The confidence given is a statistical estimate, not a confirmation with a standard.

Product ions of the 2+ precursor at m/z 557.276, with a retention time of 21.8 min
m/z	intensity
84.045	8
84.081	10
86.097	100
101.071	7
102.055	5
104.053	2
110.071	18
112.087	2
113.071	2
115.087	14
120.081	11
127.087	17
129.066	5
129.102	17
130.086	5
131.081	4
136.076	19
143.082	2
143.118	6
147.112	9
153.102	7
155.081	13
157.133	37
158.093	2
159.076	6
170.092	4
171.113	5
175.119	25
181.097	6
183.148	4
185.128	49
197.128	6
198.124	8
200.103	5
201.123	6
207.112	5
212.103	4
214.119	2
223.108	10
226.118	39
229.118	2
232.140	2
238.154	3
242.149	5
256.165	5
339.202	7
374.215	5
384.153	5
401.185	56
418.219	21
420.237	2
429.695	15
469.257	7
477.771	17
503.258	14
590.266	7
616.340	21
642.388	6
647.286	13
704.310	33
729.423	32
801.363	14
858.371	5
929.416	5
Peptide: LAAGPGGGDWGR
Probability correct: 99%
PTMs: none | Monoisotopic mass: 1112.5363 Da | Precursor neutral mass: 1112.537 Da | Stretches of unproven order: L1-A2, G8-D9
Explained peaks:
84.045	8	?
84.081	10	?
86.097	100	imm L/I
101.071	7	internal AG-CO
102.055	5	?
104.053	2	?
110.071	18	?
112.087	2	imm R-NH3
113.071	2	?
115.087	14	internal AA-CO
120.081	11	?
127.087	17	internal GP-CO
129.066	5	internal AG
129.102	17	?
130.086	5	?
131.081	4	?
136.076	19	?
143.082	2	internal AA
143.118	6	?
147.112	9	?
153.102	7	?
155.081	13	internal GP
157.133	37	a2
158.093	2	y1-NH3
159.076	6	?
170.092	4	?
171.113	5	?
175.119	25	y1
181.097	6	?
183.148	4	?
185.128	49	b2
197.128	6	?
198.124	8	?
200.103	5	internal AAG
201.123	6	?
207.112	5	?
212.103	4	internal GPG
214.119	2	?
223.108	10	?
226.118	39	internal AGP
229.118	2	?
232.140	2	y2
238.154	3	b3-H2O
242.149	5	?
256.165	5	b3
339.202	7	?
374.215	5	?
384.153	5	internal PGGGD
401.185	56	y8++
418.219	21	y3
420.237	2	?
429.695	15	y9++
469.257	7	?
477.771	17	?
503.258	14	?
590.266	7	y5
616.340	21	?
642.388	6	?
647.286	13	y6
704.310	33	y7
729.423	32	?
801.363	14	y8
858.371	5	?
929.416	5	y10

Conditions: The digesting enzyme was trypsin. Mass spectrometer: Q Exactive.